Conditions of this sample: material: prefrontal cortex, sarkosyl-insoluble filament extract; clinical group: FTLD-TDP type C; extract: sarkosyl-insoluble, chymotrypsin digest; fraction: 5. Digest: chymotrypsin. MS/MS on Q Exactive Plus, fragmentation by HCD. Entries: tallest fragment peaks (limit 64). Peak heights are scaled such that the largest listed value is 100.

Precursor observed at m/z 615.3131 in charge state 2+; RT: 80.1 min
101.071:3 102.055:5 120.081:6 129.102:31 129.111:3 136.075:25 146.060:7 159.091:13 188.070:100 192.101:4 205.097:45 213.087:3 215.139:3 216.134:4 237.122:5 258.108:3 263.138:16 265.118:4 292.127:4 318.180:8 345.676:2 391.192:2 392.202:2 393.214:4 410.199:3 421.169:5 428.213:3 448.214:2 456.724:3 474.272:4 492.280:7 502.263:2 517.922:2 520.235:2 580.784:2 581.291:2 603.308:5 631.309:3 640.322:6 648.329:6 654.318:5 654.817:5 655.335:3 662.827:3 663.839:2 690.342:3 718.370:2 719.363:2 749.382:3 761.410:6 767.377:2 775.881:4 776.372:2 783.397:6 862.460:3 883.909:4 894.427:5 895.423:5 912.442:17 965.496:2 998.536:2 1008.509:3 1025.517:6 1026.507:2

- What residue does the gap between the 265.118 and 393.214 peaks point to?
  The spacing of 128.096 matches lysine (K), whose residue mass is 128.095.

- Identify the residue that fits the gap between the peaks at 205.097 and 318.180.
  Between the peaks lies a gap of 113.083, matching leucine or isoleucine (L/I), for which the residue mass is 113.084.

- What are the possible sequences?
  YTKVYQEIW
ID confidence: 99%

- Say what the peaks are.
  205.097 y1 | 136.075 immonium Y | 912.442 b7 | 159.091 immonium W | 318.180 y2 | 492.280 b4 | 783.397 b6 | 1025.517 b8 | 237.122 a2 | 895.423 b7-NH3 | 102.055 immonium E | 894.427 b7-H2O | 421.169 internal-YQE | 474.272 b4-H2O | 265.118 b2 | 393.214 b3 | 101.071 immonium Q | 456.724 b7^2 | 655.335 b5 | 1008.509 b8-NH3 | 392.202 b6^2 | 448.214 b7-NH3^2 | 520.235 internal-VYQE | 965.496 y7

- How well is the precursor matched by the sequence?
  Theoretical m/z = 615.3137, thus error = -1.0 ppm.

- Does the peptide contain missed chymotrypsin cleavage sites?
  Count: 2. Location: after Y1 and Y5.

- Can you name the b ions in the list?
  b2, b3, b4, b5, b6, b7 and b8.

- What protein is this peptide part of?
  ATP synthase F(0) complex subunit j, mitochondrial (ATP5MJ, P56378), residues 17 to 25.